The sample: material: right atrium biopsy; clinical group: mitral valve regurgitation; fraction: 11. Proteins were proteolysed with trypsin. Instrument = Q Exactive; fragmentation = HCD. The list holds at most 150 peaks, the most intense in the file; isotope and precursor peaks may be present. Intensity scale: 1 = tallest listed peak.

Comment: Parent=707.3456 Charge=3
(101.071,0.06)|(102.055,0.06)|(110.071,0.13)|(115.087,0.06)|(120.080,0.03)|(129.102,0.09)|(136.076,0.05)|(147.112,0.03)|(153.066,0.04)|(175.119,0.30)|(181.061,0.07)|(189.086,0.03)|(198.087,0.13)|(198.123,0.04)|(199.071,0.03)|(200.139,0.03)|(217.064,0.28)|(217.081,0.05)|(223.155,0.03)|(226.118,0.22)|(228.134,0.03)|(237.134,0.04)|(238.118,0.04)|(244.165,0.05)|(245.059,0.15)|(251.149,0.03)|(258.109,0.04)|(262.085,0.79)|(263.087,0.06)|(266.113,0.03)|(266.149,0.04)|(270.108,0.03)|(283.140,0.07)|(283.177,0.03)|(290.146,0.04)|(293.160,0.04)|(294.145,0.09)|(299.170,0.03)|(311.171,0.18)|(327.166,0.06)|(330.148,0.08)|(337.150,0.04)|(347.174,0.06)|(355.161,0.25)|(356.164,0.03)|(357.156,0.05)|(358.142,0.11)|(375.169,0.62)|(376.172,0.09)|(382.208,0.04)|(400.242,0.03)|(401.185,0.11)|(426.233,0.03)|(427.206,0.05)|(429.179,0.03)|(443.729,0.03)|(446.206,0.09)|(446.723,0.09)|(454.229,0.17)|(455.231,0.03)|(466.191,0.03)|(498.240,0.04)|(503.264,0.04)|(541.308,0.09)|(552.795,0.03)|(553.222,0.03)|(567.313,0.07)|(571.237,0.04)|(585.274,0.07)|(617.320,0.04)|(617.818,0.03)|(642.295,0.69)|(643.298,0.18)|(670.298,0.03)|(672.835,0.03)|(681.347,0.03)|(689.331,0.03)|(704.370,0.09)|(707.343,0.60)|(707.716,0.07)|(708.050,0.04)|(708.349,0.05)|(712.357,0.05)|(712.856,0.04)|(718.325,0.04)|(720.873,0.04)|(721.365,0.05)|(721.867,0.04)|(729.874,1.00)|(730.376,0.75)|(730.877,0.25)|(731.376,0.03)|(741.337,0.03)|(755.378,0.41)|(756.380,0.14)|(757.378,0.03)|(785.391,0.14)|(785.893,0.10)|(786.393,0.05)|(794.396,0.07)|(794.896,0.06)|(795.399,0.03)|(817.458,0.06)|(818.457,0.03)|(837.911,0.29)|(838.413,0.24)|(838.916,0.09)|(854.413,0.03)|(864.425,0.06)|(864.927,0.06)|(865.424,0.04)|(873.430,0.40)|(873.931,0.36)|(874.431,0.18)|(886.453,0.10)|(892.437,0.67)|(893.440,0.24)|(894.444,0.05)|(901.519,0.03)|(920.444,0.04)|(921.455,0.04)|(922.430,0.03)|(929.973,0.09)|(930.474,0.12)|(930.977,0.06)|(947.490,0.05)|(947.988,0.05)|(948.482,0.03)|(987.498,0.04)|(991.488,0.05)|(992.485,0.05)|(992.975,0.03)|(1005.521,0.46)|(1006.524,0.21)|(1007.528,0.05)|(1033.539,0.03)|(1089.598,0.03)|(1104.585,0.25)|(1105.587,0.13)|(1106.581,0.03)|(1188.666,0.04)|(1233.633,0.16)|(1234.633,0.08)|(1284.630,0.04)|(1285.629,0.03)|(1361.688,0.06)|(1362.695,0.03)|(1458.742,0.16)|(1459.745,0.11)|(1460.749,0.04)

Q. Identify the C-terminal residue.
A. Arginine, written R.

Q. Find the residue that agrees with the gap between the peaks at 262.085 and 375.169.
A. The residue mass of leucine or isoleucine (L/I) is 113.084, which matches the gap of 113.084.

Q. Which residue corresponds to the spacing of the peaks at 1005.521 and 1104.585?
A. Observed difference: 99.064. Matching residue: valine (V). Residue mass: 99.068.

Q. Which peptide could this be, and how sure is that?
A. M(ox)NLASEPQEVLHIGSAHN(deam)R
ID confidence: firm, 99%

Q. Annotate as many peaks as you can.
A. 101.07 Imm-Q; 102.06 Imm-E; 110.07 Imm-H; 175.12 y1; 189.09 internal-SE-28; 198.09 b2-64; 198.12 internal-PQ-28; 199.07 internal-SE-18; 200.14 internal-NL-28; 217.08 internal-SE; 223.16 internal-LH-28; 226.12 internal-PQ; 228.13 internal-NL; 245.06 b2-17; 251.15 internal-LH; 258.11 internal-QE; 262.09 b2; 263.09 b2 13C; 290.15 y2; 299.17 internal-NLA; 311.17 b3-64; 337.15 internal-EPQ-18; 347.17 a3; 355.16 internal-EPQ; 356.16 internal-EPQ 13C; 357.16 b3-18; 358.14 b3-17; 375.17 b3; 376.17 b3 13C; 382.21 b4-64; 427.21 y3; 429.18 b4-17; 446.21 b4; 446.72 y8(2+); 454.23 internal-PQEV; 455.23 internal-PQEV 13C; 498.24 y4; 503.26 y9(2+); 552.80 y10(2+); 567.31 internal-PQEVL; 585.27 y5; 617.32 y11(2+); 617.82 y11(2+) 13C; 642.30 y6; 643.30 y6 13C; 672.84 y12-17(2+); 681.35 y12(2+); 704.37 internal-PQEVLH; 707.34 parent(3+); 720.87 y13-18(2+); 721.37 y13-17(2+); 721.87 y13-17(2+) 13C; 729.87 y13(2+); 730.38 y13(2+) 13C; 730.88 y13(2+) 13C2; 731.38 y13(2+) 13C3; 755.38 y7; 756.38 y7 13C; 757.38 y7 13C2; 785.39 y14-18(2+); 785.89 y14-18(2+) 13C; 786.39 y14-18(2+) 13C2; 794.40 y14(2+); 794.90 y14(2+) 13C; 795.40 y14(2+) 13C2; 837.91 y15(2+); 838.41 y15(2+) 13C; 838.92 y15(2+) 13C2; 864.43 y16-18(2+); 864.93 y16-18(2+) 13C; 865.42 y16-18(2+) 13C2; 873.43 y16(2+); 873.93 y16(2+) 13C; 874.43 y16(2+) 13C2; 892.44 y8; 893.44 y8 13C; 894.44 y8 13C2; 921.46 y17-17(2+); 929.97 y17(2+); 930.47 y17(2+) 13C; 930.98 y17(2+) 13C2; 1005.52 y9; 1006.52 y9 13C; 1007.53 y9 13C2; 1104.59 y10; 1105.59 y10 13C; 1106.58 y10 13C2; 1233.63 y11; 1234.63 y11 13C; 1361.69 y12; 1362.70 y12 13C; 1458.74 y13; 1459.75 y13 13C; 1460.75 y13 13C2

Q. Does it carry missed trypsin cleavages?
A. None were missed.